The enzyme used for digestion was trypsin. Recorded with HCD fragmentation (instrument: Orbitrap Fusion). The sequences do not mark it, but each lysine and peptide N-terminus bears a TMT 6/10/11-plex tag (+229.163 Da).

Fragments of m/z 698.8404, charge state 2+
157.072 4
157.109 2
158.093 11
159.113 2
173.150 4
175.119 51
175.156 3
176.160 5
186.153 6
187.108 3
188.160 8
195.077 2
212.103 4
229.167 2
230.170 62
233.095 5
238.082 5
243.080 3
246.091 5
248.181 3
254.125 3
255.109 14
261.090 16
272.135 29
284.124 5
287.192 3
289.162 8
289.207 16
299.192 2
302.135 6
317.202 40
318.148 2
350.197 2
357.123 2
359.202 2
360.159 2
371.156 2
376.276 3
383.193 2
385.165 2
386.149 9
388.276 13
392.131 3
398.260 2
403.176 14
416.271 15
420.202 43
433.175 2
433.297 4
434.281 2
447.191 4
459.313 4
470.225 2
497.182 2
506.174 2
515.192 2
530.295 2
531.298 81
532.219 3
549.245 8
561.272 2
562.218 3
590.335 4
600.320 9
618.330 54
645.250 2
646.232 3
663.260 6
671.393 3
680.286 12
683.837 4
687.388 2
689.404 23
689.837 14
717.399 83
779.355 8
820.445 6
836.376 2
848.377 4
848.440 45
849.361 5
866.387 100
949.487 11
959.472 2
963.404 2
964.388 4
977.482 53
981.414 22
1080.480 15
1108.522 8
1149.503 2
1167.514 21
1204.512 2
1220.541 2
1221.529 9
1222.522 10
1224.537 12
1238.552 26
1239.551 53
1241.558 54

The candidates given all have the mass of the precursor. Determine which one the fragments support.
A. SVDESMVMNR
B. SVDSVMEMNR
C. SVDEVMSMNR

The answer is SVDSVMEMNR, option B. Matching the b and y ions to the spectrum gives 11 for A, 17 for B and 11 for C.

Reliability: firm, 99%
Peak annotations:
mz,ion
175.119,y1+
289.162,y2+
420.202,y3+
549.245,y4+
680.286,y5+
779.355,y6+
866.387,y7+
981.414,y8+
1080.480,y9+
317.202,b1+
416.271,b2+
531.298,b3+
618.330,b4+
717.399,b5+
848.440,b6+
977.482,b7+
1108.522,b8+
157.109,y1-H2O+
158.093,y1-NH3+
272.135,y2-NH3+
403.176,y3-NH3+
532.219,y4-NH3+
663.260,y5-NH3+
848.377,y7-H2O+
849.361,y7-NH3+
963.404,y8-H2O+
964.388,y8-NH3+
398.260,b2-H2O+
600.320,b4-H2O+
959.472,b7-H2O+
289.207,a1+
388.276,a2+
590.335,a4+
689.404,a5+
820.445,a6+
949.487,a7+
689.837,precursor-H2O++
159.113,SV-CO internal
187.108,SV internal
233.095,ME-CO internal
243.080,ME-H2O internal
246.091,MN internal
261.090,ME internal
284.124,VDS-H2O internal
302.135,VDS internal
318.148,SVM internal
360.159,VME internal
392.131,MEM internal
433.175,DSVM internal
447.191,SVME internal
506.174,MEMN internal
230.170,cleaved tag